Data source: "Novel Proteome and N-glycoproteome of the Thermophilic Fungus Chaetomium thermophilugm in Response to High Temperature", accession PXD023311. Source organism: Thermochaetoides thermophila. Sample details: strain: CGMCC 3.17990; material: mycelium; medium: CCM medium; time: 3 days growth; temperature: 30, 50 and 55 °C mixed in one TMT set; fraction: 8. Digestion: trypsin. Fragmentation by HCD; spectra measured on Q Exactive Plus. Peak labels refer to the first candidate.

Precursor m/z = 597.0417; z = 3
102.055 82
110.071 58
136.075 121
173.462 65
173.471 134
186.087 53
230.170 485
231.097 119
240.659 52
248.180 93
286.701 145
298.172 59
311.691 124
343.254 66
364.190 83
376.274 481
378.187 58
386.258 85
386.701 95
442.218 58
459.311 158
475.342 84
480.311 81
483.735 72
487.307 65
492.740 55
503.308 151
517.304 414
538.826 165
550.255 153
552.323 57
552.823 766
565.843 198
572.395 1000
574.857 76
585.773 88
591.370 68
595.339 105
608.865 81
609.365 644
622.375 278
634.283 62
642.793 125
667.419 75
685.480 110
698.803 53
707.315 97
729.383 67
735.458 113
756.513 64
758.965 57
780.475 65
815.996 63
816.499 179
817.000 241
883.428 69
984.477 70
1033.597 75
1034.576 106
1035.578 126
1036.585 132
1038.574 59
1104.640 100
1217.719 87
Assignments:
376.274,y1 +K[+229.1629]
475.342,y2 +V
572.395,y3 +P
286.701,y3^2+
685.480,y4 +L
756.513,y5 +A
1033.597,b6
517.304,b6^2+
1104.640,b7 +A
552.823,b7^2+
1217.719,b8 +L
609.365,b8^2+
591.370,precursor-NH3^3+
230.170,whole tag
Best match: [+229.1629]-K[+229.1629]SGSSQALPVK[+229.1629] [99%]
Mods: a TMT 6/10/11-plex tag on the N-terminus, a TMT 6/10/11-plex tag on K1 and a TMT 6/10/11-plex tag on K11 | Precursor mass error: -2.5 ppm | Share of listed intensity explained: 48% | Bonds covered: 5 of 10 | Source protein: SH3b domain-containing protein (CTHT_0004310, G0RZV2) | Observed mass: 1788.103 Da | Stretches of unproven order: K1-Q6